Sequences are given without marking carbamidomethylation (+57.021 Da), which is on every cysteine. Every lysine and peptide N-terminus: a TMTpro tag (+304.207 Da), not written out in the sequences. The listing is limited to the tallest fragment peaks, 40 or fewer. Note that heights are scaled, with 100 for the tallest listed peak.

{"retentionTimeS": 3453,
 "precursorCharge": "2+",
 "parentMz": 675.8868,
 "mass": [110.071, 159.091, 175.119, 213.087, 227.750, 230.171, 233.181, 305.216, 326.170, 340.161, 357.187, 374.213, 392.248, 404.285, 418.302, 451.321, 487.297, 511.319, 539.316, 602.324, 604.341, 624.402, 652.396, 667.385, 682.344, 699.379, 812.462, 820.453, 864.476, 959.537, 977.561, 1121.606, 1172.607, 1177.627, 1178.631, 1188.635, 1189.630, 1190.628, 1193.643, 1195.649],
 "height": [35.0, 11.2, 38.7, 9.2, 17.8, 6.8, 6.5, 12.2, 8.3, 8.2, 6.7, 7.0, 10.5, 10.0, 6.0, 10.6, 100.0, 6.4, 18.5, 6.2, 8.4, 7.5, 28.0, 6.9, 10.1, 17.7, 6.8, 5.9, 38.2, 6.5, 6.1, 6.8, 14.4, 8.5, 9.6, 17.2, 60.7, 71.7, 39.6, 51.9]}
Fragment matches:
y1+ 175.119
int. PD 213.087
tag ion 305.216
int. LPD 326.170
y3-NH3+ 357.187
y3+ 374.213
b1+ 392.248
y4+ 487.297
a2+ 511.319
b2+ 539.316
y5+ 602.324
a3+ 624.402
b3+ 652.396
y6-NH3+ 682.344
y6+ 699.379
y7+ 812.462
b5+ 864.476
y8+ 959.537
b6+ 977.561
Candidate sequences:
  SFLPDIAQR (99%)
Mods: only the fixed ones
Theoretical neutral mass: 1349.7628 Da
Precursor mass error: -2.8 ppm
Matched intensity: 45%
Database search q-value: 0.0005
Taxon: Homo sapiens
Neutral mass: 1349.759 Da
Peptide ends: one end was not made by the enzyme
Residues the ladder does not order: A7-Q8

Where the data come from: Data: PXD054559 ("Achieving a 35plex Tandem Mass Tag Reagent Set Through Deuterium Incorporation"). Organism: Homo sapiens. The sample: material: cells. Protease for the digest: trypsin. Fragmentation type: HCD.